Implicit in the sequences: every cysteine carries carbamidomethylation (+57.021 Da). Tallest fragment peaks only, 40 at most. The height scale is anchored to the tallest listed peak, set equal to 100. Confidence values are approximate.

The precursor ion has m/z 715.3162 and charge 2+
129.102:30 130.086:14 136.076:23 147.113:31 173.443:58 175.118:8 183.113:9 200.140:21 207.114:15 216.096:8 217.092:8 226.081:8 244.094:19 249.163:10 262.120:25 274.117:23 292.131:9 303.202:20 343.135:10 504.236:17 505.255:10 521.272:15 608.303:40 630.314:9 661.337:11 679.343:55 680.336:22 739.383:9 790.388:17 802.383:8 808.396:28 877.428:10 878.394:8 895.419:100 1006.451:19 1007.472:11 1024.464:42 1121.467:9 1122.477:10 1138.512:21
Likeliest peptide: GSFNESEASW[Dioxidation]GVK - 90%
Monoisotopic mass: 1428.6157 Da
Share of listed intensity explained: 70%
Backbone bonds with an ion: 9 of 12
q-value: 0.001
From protein: Autotransporter beta-domain protein (HMPREF0397_2106, D5RFX1)
Protein positions: 264-276
Taxon: Fusobacterium nucleatum
Precursor neutral mass: 1428.618 Da
Residues the ladder does not order: G1-F3, G11-V12
Fragment assignments:
  147.113 y1 +K
  303.202 y3 +GV
  521.272 y4 +W[Dioxidation]
  608.303 y5 +S
  679.343 y6 +A
  808.396 y7 +E
  895.419 y8 +S
  1024.464 y9 +E
  1138.512 y10 +N
  292.131 b3 +GSF
  129.102 y1-H2O
  130.086 y1-NH3
  504.236 y4-NH3
  661.337 y6-H2O
  790.388 y7-H2O
  878.394 y8-NH3
  1006.451 y9-H2O
  1121.467 y10-NH3
  274.117 b3-H2O
  226.081 internal NE-H2O
  244.094 internal NE
  262.120 internal FN
  1122.477 y10-NH3 M+1

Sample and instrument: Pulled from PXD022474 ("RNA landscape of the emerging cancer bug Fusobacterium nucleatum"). Sample organism: Fusobacterium nucleatum subsp. nucleatum ATCC 23726. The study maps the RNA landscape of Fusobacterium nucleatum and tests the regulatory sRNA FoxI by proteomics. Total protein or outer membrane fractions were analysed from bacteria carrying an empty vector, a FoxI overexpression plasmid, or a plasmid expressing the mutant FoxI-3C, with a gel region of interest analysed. Protease used: trypsin. Run on Orbitrap Fusion, fragmented with HCD.